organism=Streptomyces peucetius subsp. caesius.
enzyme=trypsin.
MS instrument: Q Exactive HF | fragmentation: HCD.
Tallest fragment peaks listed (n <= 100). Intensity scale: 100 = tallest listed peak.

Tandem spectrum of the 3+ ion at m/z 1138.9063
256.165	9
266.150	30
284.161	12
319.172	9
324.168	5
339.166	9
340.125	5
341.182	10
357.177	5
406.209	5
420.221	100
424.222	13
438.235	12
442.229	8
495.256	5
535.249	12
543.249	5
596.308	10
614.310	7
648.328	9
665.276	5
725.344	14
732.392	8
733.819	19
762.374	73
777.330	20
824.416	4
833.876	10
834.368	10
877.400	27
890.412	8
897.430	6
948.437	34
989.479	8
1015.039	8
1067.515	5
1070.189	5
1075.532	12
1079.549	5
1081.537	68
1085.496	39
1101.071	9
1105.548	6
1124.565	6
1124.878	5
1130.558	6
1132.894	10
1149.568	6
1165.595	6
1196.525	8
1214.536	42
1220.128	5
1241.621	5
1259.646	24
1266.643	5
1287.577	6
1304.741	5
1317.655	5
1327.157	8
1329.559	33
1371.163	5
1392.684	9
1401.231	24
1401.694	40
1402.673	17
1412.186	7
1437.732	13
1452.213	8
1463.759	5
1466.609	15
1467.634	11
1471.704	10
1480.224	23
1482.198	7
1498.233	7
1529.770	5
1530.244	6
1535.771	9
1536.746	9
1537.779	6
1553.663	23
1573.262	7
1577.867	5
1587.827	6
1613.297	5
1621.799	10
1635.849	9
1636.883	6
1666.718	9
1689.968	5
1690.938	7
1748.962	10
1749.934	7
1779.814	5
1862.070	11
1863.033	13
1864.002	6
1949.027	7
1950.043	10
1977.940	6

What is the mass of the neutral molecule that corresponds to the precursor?
A neutral mass of 3413.697 Da follows from (m/z − 1.00728) × 3.

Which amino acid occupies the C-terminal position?
Arginine, R.

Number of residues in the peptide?
33 residues.

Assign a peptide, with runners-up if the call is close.
TAPSVGTPADLGRVDVVLLSHDEHADNLDTSGR 99%

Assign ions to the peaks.
319.17 y3 +SGR
420.22 y4 +T
535.25 y5 +D
648.33 y6 +L
762.37 y7 +N
877.40 y8 +D
948.44 y9 +A
1085.50 y10 +H
543.25 y10++
1214.54 y11 +E
1329.56 y12 +D
665.28 y12++
1466.61 y13 +H
733.82 y13++
1553.66 y14 +S
777.33 y14++
1666.72 y15 +L
833.88 y15++
1779.81 y16 +L
890.41 y16++
1977.94 y18 +VV
989.48 y18++
1259.65 y23++
1480.22 y28++
1529.77 y29++ +V
1573.26 y30++ +S
1621.80 y31++ +P
1081.54 y31+++
357.18 b4
614.31 b7 +VGT
897.43 b10 +PAD
1437.73 b15
1635.85 b17 +VV
1748.96 b18 +L
1101.07 b22++
1165.60 b23++ +E
1327.16 b26++ +HAD
1498.23 b29++ +NLD
1196.53 y11-H2O
1392.68 y26-NH3++
1471.70 y28-NH3++
1613.30 y31-NH3++
339.17 b4-H2O
438.24 b5-H2O
495.26 b6-H2O
596.31 b7-H2O
1132.89 prec-H2O+++
266.15 int. PSV-H2O
284.16 int. PSV
340.13 int. SHD
341.18 int. PSVG
442.23 int. PSVGT